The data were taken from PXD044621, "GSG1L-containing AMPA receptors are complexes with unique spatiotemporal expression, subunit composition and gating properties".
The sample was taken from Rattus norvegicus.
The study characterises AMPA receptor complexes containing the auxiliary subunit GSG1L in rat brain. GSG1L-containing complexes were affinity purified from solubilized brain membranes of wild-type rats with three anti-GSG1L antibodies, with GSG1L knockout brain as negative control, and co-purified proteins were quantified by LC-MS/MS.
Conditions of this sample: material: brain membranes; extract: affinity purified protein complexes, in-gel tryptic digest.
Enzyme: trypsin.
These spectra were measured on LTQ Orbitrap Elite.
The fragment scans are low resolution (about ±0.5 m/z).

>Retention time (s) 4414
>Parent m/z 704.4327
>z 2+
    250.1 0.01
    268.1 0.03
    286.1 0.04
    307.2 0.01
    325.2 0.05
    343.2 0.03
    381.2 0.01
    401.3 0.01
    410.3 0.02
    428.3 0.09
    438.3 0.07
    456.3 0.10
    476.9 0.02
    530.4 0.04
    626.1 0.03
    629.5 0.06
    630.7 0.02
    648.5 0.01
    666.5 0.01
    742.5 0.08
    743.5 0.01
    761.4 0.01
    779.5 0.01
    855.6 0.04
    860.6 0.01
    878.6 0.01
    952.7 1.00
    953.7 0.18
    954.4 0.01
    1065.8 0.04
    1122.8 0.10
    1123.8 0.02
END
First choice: (fo)-EKGLPILVELLR (0.80); or EK(fo)GLPILVELLR (0.05)
Positional isomers that this scan does not fully resolve.
Peak annotations, assuming the first:
* 268.1 = b2-H2O
* 286.1 = b2
* 325.2 = b3-H2O
* 343.2 = b3
* 401.3 = y3
* 428.3 = a4
* 438.3 = b4-H2O
* 456.3 = b4
* 530.4 = y4
* 626.1 = y11(2+)
* 629.5 = y5
* 648.5 = b6-H2O
* 666.5 = b6
* 742.5 = y6
* 743.5 = y6 M+1
* 779.5 = b7
* 855.6 = y7
* 860.6 = b8-H2O
* 878.6 = b8
* 952.7 = y8
* 953.7 = y8 M+1
* 1065.8 = y9
* 1122.8 = y10
* 1123.8 = y10 M+1